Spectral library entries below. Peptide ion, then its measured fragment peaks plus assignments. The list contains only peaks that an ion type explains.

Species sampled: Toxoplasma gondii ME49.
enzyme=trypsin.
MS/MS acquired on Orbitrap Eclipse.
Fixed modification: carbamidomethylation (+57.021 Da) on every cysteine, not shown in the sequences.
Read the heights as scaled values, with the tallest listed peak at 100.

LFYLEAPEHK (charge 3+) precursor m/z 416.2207
	102.055/9 <immonium E>
	110.071/29 <immonium H>
	120.081/91 <immonium F>
	129.102/11 <y1-H2O+>
	130.086/5 <y1-NH3+>
	136.076/100 <immonium Y>
	147.113/8 <y1+>
	215.139/8 <LE-CO internal>
	233.165/43 <a2+>
	243.134/12 <LE internal>
	246.632/5 <y4-H2O++>
	249.099/6 <EH-H2O internal>
	249.160/54 <YL-CO internal>
	255.637/8 <y4++>
	261.160/26 <b2+>
	266.162/23 <y2-H2O+>
	267.109/9 <EH internal>
	277.155/15 <YL internal>
	283.145/45 <FY-CO internal>
	284.172/46 <y2+>
	311.139/18 <FY internal>
	314.172/4 <LEA internal>
	364.162/14 <PEH internal>
	395.205/9 <y3-H2O+>
	406.200/8 <YLE internal>
	413.215/7 <y3+>
	424.224/18 <b3+>
	492.259/12 <y4-H2O+>
	510.269/60 <y4+>
	563.294/4 <y5-H2O+>
	581.305/35 <y5+>
	692.337/26 <y6-H2O+>
	710.348/40 <y6+>
	823.432/34 <y7+>
	986.494/7 <y8+>
Conf.: near certain, 99%

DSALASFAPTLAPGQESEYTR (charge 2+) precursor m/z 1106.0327
	120.080/4 <immonium F>
	136.076/2 <immonium Y>
	175.118/6 <y1+>
	181.097/3 <PT-H2O internal>
	185.055/5 <b2-H2O+>
	185.127/2 <AL internal>
	199.107/4 <PT internal>
	254.150/3 <SAL-H2O internal>
	256.092/18 <b3-H2O+>
	272.162/7 <SAL internal>
	274.103/14 <b3+>
	283.139/4 <PGQ internal>
	288.135/4 <ASF-H2O internal>
	306.143/3 <ASF internal>
	312.193/3 <PTL internal>
	387.192/5 <b4+>
	430.230/3 <a5+>
	439.231/5 <y3+>
	458.223/6 <b5+>
	527.246/6 <b6-H2O+>
	655.304/7 <y5+>
	674.307/3 <b7-H2O+>
	1049.458/5 <y9-NH3+>
	1050.452/5 <y9-NH3+ iso1>
	1066.479/46 <y9+>
	1137.511/16 <y10+>
	1250.584/4 <y11+>
	1251.589/7 <y11+ iso1>
	1430.689/6 <y13-H2O+>
	1431.702/9 <y13-H2O+ iso1>
	1448.700/58 <y13+>
	1449.704/100 <y13+ iso1>
	1519.737/14 <y14+>
	1754.840/14 <b18-H2O+>
Conf.: near certain, 99%

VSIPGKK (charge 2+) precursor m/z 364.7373
	70.065/6 <immonium P>
	72.081/50 <immonium V>
	84.081/10 <immonium K-NH3>
	86.096/61 <immonium L/I>
	101.108/1 <immonium K>
	129.102/34 <y1-H2O+>
	130.086/4 <y1-NH3+>
	147.113/7 <y1+>
	155.081/3 <PG internal>
	159.113/13 <a2+>
	169.097/3 <b2-H2O+>
	173.128/5 <SI-CO internal>
	183.113/3 <SI-H2O internal>
	186.124/16 <GK internal>
	187.108/15 <b2+>
	201.123/1 <SI internal>
	215.145/5 <y4++>
	257.197/3 <y2-H2O+>
	258.181/1 <y2-NH3+>
	275.208/11 <y2+>
	282.181/3 <b3-H2O+>
	283.177/32 <PGK internal>
	332.229/9 <y3+>
	396.262/1 <IPGK internal>
	411.272/5 <y4-H2O+>
	429.282/100 <y4+>
	542.366/11 <y5+>
	629.398/22 <y6+>
Conf.: near certain, 99%

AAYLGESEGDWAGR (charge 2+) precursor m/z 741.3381
	101.070/3 <AG-CO internal>
	102.054/3 <immonium E>
	115.086/7 <a2+>
	129.065/3 <AG internal>
	136.075/100 <immonium Y>
	143.081/3 <b2+>
	159.091/4 <immonium W>
	171.113/3 <LG internal>
	175.118/11 <y1+>
	187.071/3 <GE internal>
	232.140/9 <y2+>
	249.159/13 <YL-CO internal>
	277.155/5 <YL internal>
	303.179/6 <y3+>
	306.145/36 <b3+>
	334.175/4 <YLG internal>
	348.193/3 <AYL internal>
	489.257/29 <y4+>
	661.307/16 <y6+>
	790.350/9 <y7+>
	877.383/25 <y8+>
	878.385/39 <b9+>
	1006.427/11 <y9+>
	1063.444/66 <y10+>
	1176.529/12 <y11+>
Conf.: near certain, 99%